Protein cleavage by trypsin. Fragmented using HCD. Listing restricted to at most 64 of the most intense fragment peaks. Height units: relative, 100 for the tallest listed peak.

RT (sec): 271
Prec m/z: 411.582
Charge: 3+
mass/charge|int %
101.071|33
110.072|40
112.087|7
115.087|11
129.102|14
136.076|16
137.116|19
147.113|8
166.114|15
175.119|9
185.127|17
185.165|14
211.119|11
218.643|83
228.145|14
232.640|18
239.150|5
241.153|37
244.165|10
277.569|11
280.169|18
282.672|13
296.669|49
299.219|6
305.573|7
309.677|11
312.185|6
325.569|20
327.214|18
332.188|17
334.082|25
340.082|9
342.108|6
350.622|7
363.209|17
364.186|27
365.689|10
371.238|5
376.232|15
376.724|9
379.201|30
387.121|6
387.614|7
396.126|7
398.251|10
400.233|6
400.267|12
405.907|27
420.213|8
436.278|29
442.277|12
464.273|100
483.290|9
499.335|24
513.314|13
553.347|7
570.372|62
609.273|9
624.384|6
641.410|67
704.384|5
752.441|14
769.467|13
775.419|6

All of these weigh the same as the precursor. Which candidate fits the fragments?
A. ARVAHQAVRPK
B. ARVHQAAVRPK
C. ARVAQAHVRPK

The answer is B.

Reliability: 99%
Fragment assignments:
* 147.113 = y1+ +K
* 244.165 = y2+ +P
* 400.267 = y3+ +R
* 499.335 = y4+ +V
* 570.372 = y5+ +A
* 641.410 = y6+ +A
* 769.467 = y7+ +Q
* 228.145 = b2+ +AR
* 327.214 = b3+ +V
* 464.273 = b4+ +H
* 232.640 = b4++
* 296.669 = b5++ +Q
* 332.188 = b6++ +A
* 129.102 = y1-H2O+
* 553.347 = y5-NH3+
* 624.384 = y6-NH3+
* 752.441 = y7-NH3+
* 376.724 = y7-NH3++
* 211.119 = b2-NH3+
* 299.219 = a3+
* 436.278 = a4+
* 405.907 = p-NH3+++
* 398.251 = int(AAVR)
* 101.071 = Q immonium
* 110.072 = H immonium
* 112.087 = R-NH3 immonium